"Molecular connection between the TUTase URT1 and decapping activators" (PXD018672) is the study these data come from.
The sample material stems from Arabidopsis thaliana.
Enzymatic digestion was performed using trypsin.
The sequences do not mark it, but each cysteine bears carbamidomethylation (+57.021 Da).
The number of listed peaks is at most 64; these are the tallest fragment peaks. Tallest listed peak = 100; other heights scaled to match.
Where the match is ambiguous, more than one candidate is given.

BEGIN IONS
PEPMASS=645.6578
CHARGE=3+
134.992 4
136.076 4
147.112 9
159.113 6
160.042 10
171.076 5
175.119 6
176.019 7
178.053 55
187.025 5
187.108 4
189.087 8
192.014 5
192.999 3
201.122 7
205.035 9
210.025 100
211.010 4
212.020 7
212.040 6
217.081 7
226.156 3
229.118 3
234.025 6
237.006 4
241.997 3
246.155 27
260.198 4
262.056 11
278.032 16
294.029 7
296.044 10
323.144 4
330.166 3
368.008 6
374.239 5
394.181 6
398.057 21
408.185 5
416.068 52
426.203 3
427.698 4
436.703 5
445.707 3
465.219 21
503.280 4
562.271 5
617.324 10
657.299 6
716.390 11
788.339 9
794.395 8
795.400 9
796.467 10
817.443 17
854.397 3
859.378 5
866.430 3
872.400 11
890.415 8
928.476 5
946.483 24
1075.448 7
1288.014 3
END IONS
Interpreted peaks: 147.11 y1, 260.20 y2, 374.24 y3, 503.28 y4, 617.32 y5, 716.39 y6, 817.44 y7, 946.48 y8, 323.14 b3, 394.18 b4, 465.22 b5, 562.27 b6, 330.17 b7++, 890.42 b10, 445.71 b10++, 928.48 y8-H2O, 866.43 y17-H2O++, 872.40 b10-H2O, 436.70 b10-H2O++
Best match: GQHAAPPGSSVETVNENLK
How sure: 99%
Chemical formula: C81H131N25O30
Calculated monoisotopic mass: 1933.9494 Da
Intensity explained: 24%
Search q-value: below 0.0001
Residues the ladder does not order: G1-H3, G8-S10